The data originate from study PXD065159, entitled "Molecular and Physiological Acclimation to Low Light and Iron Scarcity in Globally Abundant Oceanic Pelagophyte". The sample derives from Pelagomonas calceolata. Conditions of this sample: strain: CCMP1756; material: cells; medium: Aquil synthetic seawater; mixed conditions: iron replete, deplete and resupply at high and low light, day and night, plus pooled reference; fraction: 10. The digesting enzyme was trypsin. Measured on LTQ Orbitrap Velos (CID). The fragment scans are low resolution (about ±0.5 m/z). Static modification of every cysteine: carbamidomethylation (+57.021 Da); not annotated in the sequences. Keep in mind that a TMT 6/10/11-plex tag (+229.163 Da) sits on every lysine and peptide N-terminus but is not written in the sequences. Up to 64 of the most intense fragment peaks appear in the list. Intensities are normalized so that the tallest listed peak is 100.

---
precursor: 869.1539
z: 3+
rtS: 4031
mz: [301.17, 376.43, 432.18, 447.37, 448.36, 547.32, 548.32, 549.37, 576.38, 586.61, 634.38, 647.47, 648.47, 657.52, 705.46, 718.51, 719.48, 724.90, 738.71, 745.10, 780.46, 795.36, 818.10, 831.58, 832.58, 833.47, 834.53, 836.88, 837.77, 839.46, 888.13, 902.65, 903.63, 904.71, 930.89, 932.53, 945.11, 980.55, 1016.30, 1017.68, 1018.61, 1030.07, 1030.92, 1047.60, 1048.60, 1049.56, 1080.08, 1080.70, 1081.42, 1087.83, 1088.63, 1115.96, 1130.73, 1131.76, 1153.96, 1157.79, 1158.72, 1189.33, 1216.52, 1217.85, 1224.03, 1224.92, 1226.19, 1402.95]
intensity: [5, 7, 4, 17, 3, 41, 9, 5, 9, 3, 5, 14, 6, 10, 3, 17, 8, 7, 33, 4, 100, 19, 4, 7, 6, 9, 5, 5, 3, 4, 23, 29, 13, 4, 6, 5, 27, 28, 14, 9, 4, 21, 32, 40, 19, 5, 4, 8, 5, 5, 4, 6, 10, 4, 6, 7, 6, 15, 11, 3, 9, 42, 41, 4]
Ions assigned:
y1 +K	376.43
y2 +A	447.37
y3 +E	576.38
y4 +A	647.47
y5 +A	718.51
y6 +L	831.58
y7 +A	902.65
y8 +D	1017.68
y9 +I	1130.73
y11++ +AK	780.46
y16++	1030.07
y17++ +D	1087.83
b1 +A	301.17
b2 +M	432.18
b3 +D	547.32
b4 +S	634.38
b5 +A	705.46
b6 +Q	833.47
b7 +V	932.53
b8 +D	1047.60
b10++ +AK	738.71
b11++ +I	795.36
b13++ +DA	888.13
b17++	1080.08
y2 isotope	448.36
b3 isotope	548.32
y4 isotope	648.47
y5 isotope	719.48
b6 isotope	834.53
y7 isotope	903.63
y8 isotope	1018.61
b8 isotope	1048.60
y9 isotope	1131.76
Peptide candidates:
- AMDSAQVDAKIDALAAEAK, confident
Mods: only the fixed ones | Calculated monoisotopic mass: 2604.4401 Da | Bonds covered: 17 of 18 | Source protein: Uncharacterized protein (PCAL00307_LOCUS5212, A0A7S3ZPH3) | Taxon: Pelagomonas calceolata | Termini: one end was not made by the enzyme | Residues the ladder does not order: A9-K10